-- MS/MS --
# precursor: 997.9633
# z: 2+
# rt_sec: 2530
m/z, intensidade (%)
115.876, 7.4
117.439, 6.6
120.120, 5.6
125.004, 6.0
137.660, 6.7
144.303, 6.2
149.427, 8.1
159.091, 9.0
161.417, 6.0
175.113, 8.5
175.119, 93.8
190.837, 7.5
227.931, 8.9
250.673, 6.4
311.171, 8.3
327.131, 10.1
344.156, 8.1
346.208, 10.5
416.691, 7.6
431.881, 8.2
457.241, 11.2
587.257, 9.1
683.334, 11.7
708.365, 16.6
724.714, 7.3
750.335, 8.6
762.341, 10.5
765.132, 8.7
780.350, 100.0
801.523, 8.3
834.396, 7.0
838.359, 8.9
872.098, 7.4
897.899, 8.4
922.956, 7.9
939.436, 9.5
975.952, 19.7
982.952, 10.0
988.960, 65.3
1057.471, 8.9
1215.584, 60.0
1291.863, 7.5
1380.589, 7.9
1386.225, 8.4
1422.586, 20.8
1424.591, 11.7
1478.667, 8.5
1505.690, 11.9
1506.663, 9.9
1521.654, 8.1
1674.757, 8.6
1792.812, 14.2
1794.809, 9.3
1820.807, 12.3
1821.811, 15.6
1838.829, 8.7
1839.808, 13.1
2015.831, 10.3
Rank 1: LSQQVSDYLSTFNWER + a sodium ion in place of a proton (+21.982 Da) (site open)
Probability: 0.40
Neutral mass: 1993.912 Da
Peaks accounted for: 780.350 b7, 175.119 y1, 988.960 prec-18^2+, 1215.584 y9, 1422.586 y11-17, 1821.811 b15 M+1, 1792.812 a15, 1820.807 b15, 1505.690 b13, 457.241 b4, 762.341 b7-18, 939.436 y7, 1794.809 y14, 587.257 y4-17, 159.091 Imm-W, 1674.757 b14-17, 897.899 y14^2+, 311.171 b3-18, 344.156 int. SQQ, 1521.654 y12-17, 834.396 y6-18

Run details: Protease for the digest: trypsin. The spectra were recorded on Q Exactive.